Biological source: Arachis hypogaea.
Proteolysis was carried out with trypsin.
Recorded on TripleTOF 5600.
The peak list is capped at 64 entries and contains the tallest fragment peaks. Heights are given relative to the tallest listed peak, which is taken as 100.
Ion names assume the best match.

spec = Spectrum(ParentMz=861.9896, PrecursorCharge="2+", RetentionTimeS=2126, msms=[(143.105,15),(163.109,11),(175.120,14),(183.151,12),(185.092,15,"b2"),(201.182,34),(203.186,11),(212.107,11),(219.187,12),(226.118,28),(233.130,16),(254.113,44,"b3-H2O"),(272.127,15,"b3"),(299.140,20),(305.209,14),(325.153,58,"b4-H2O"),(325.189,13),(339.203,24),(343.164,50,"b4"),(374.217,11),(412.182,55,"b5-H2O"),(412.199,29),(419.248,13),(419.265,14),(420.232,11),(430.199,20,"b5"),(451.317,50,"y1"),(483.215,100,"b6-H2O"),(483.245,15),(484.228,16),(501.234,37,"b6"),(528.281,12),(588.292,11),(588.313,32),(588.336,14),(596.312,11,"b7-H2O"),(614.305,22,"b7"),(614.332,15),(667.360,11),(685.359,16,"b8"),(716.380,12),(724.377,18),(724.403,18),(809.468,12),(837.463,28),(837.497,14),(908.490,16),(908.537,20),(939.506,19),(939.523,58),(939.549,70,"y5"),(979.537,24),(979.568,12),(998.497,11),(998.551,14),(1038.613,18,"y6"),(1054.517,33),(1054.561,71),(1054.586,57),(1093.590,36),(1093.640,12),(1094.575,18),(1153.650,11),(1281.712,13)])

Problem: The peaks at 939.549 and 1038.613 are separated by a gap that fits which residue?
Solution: The peaks are 99.064 apart, matching valine (V) with residue mass 99.068.

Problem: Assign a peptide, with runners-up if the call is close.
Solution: [Acetyl]-AASASAIAVPYLDK[iTRAQ8plex]
Confidence: confident

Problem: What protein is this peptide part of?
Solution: phosphoglucomutase (alpha-D-glucose-1,6-bisphosphate-dependent) (DS421_19g665750, A0A6B9VCP0), residues 2 to 15.